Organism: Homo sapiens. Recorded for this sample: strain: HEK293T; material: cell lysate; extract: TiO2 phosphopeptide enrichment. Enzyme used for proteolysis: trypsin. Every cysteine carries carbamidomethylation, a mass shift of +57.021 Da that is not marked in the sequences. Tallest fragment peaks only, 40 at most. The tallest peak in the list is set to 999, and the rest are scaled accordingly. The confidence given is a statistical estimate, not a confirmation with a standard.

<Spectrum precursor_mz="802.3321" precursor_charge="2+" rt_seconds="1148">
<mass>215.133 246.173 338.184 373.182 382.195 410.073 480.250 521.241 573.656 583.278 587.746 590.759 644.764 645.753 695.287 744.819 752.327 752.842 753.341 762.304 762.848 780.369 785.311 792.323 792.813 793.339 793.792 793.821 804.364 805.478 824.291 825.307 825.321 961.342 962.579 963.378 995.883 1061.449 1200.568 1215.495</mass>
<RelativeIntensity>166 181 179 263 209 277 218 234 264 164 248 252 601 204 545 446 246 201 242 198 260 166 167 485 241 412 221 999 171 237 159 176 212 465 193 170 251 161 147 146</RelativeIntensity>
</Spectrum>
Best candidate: DVTNNVHY(ph)ENYR [probable]; else DVTNNVHYENY(ph)R [unlikely]
Modifications: phosphorylation on Y8 | Chemical formula: C65H95N20O26P | Mass error: +2.0 ppm | Matched intensity: 37% | Backbone bonds with an ion: 6 of 11 | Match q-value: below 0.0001 | Organism: Homo sapiens | Observed mass: 1602.650 Da | Order not fixed by the main ion series: N5-H7, Y8-N10, Y11-R12
Annotated peaks for the first candidate:
mz,ion
338.184,y2
824.291,y5
587.746,y8++
644.764,y9++
695.287,y10++
744.819,y11++
780.369,b7
753.341,p-H3PO4++
793.339,p-H2O++
793.821,p-NH3++